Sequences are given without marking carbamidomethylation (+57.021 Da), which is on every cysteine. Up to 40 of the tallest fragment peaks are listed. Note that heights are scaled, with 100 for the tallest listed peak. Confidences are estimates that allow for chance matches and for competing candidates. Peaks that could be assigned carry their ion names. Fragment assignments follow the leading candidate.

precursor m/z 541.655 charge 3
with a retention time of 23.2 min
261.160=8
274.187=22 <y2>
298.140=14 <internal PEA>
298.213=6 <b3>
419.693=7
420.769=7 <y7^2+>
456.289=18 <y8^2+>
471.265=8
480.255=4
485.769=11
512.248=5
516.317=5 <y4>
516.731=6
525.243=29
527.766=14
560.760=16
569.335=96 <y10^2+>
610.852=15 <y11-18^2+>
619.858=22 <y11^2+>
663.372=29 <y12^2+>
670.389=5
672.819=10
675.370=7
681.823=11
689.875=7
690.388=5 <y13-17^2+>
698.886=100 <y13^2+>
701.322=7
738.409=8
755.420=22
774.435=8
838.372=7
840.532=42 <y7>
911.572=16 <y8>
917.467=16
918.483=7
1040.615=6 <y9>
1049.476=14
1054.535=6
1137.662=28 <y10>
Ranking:
* ILASTPEAPVKIEVR (prob. 99%)
Theoretical neutral mass: 1621.9403 Da | Explained intensity: 64% | Bond coverage: 9 of 14 | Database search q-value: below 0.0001 | Organism: Myxococcus xanthus | Precursor neutral mass: 1621.943 Da | Order not shown by the fragments: P9-K11, I12-E13, V14-R15

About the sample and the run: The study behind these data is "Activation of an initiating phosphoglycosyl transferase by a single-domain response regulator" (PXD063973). The analysed material came from Myxococcus xanthus DK 1622. Recorded for this sample: strain: DK1622 background; material: cells. The peptides result from digestion with trypsin. Note that the data were acquired on Orbitrap Exploris 480 with HCD fragmentation.